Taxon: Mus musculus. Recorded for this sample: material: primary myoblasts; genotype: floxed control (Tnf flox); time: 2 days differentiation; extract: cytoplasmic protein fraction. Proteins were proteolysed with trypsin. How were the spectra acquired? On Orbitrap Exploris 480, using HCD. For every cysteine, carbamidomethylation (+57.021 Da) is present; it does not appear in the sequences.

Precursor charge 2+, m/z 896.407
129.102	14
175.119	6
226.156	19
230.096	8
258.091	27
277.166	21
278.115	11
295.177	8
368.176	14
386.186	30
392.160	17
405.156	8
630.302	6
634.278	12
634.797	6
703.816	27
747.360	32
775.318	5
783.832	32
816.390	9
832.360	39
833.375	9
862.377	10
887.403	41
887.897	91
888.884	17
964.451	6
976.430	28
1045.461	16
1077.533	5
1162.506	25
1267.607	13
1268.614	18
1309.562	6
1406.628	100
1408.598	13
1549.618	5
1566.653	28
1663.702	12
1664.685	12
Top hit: KPCPFWNDINQCGR
Probability: 0.99
PTMs: only the fixed ones; Elemental formula: C77H114N24O22S2; Calculated mass: 1790.7981 Da; Explained intensity: 78%; Bond coverage: 10 of 13; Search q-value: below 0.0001; Protein's organism: Mus musculus; Precursor neutral mass: 1790.799 Da; Order not shown by the fragments: N10-G13
Peaks accounted for:
175.119,y1
226.156,b2
230.096,PC-CO internal
258.091,PC internal
368.176,b3-H2O
386.186,b3
630.302,b5
634.278,y5
703.816,y11²⁺
747.360,y6
775.318,y12-NH3²⁺
783.832,y12²⁺
816.390,b6
832.360,y13²⁺
862.377,y7
887.403,prec-H2O²⁺
887.897,prec-NH3²⁺
976.430,y8
1045.461,b8
1162.506,y9
1309.562,y10
1406.628,y11
1549.618,y12-NH3
1566.653,y12
1663.702,y13